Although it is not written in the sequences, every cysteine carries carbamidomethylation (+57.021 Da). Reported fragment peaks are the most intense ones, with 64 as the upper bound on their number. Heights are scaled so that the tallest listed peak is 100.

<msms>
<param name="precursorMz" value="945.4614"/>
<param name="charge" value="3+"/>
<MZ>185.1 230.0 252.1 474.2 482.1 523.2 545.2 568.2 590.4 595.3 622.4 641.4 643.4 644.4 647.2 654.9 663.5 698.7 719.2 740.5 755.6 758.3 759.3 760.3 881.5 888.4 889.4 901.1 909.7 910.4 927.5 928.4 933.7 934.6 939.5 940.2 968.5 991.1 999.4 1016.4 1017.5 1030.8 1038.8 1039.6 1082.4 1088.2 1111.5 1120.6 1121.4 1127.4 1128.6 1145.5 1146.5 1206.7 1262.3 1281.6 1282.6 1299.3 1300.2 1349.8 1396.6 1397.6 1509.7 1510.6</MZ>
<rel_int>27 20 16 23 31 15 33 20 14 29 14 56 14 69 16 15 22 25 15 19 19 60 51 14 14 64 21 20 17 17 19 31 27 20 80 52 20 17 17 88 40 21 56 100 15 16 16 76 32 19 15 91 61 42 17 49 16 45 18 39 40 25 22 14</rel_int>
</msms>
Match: K[Label:13C(6)15N(2)]TGQGDYPLNNELDK[Label:13C(6)15N(2)]EQEDVASTTR[Label:13C(6)15N(4)]
Reliability: very high
Competing matches: none
Molecular formula: C98[13C]18H186N26[15N]8O47
Calculated mass: 2833.3576 Da
Error: +1.7 ppm
Intensity explained: 70%
Backbone bonds with an ion: 18 of 24
Protein: E3 UFM1-protein ligase 1 (UFL1, O94874)
Species: Homo sapiens
Measured neutral mass: 2833.362 Da
Residues the ladder does not order: G3-Q4, G5-D6, P8-L9, N11-E12, S22-T24
What each peak is:
185.1	y1+
474.2	y4+
545.2	y5+
595.3	b6+
641.4	y11++
644.4	y6+
663.5	b12++
698.7	y12++
755.6	y13++
758.3	b7+
759.3	y7+
760.3	y7+ iso1
888.4	y8+
889.4	y8+ iso1
901.1	b16-H2O++
909.7	b16++
933.7	y16++
939.5	prec-H2O+++
968.5	b9+
999.4	y9-NH3+
1016.4	y9+
1017.5	y9+ iso1
1038.8	y18++ or b18++
1082.4	b10+
1111.5	y19-H2O++
1120.6	y19++
1145.5	y10+
1146.5	y10+ iso1
1206.7	y21++
1281.6	y11+
1282.6	y11+ iso1
1299.3	y23++
1349.8	y24++
1396.6	y12+
1397.6	y12+ iso1
1509.7	y13+
1510.6	y13+ iso1

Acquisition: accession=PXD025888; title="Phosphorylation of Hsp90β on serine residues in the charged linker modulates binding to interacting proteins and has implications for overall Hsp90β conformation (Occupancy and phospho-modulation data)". The sample under study is from Homo sapiens. Instrument used: Orbitrap Fusion. Fragment tolerance: 0.5 m/z.